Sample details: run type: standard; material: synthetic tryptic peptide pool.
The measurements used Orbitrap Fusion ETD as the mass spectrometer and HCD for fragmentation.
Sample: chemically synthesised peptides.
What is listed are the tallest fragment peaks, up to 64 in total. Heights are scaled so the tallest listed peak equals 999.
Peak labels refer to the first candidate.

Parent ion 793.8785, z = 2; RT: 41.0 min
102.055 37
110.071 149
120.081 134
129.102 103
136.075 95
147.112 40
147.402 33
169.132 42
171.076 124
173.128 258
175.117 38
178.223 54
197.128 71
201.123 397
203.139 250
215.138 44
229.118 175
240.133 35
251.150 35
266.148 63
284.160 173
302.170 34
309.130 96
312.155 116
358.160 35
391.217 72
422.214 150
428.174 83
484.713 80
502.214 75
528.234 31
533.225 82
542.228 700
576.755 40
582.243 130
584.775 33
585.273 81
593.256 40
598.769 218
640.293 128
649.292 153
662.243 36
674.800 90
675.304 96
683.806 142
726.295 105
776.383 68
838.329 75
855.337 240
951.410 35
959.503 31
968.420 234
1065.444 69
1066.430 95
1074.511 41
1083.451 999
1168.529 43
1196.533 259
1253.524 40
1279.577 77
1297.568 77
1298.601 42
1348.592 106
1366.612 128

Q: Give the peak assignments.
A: 203.139 [y2 +LA]; 391.217 [y4 +TS]; 309.130 [b3 +GNH]; 422.214 [b4 +L]; 582.243 [b5 +C(+57.02)]; 726.295 [b7 +GS]; 855.337 [b8 +E]; 428.174 [b8++]; 968.420 [b9 +L]; 484.713 [b9++]; 1083.451 [b10 +D]; 542.228 [b10++]; 1196.533 [b11 +I]; 598.769 [b11++]; 1297.568 [b12 +T]; 649.292 [b12++]; 1065.444 [b10-H2O]; 1066.430 [b10-NH3]; 533.225 [b10-H2O++]; 1279.577 [b12-H2O]; 640.293 [b12-H2O++]; 1366.612 [b13-H2O]; 683.806 [b13-H2O++]; 1168.529 [a11]; 173.128 [int. SL-CO]; 197.128 [int. IT-H2O]; 201.123 [int. SL]; 215.138 [int. IT]; 229.118 [int. LD]; 251.150 [int. HL]; 284.160 [int. ITS-H2O]; 302.170 [int. ITS]; 358.160 [int. ELD]; 102.055 [imm(E)]; 110.071 [imm(H)]

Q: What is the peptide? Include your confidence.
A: GNHLC(+57.02)GSELDITSLA
Posterior probability: 0.99

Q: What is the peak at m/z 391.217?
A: m/z: 391.217 | Ion: y4 | Description: the last 4 residues (TSLA), charge 1+

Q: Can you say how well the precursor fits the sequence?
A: Compared with the calculated m/z (793.8776), the error amounts to +1.1 ppm.

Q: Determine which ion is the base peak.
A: Ion: b10. m/z: 1083.451. Corresponds to the first 10 residues (GNHLCGSELD), charge 1+.

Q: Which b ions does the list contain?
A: b3, b4, b5, b7, b8, b9, b10, b11 and b12.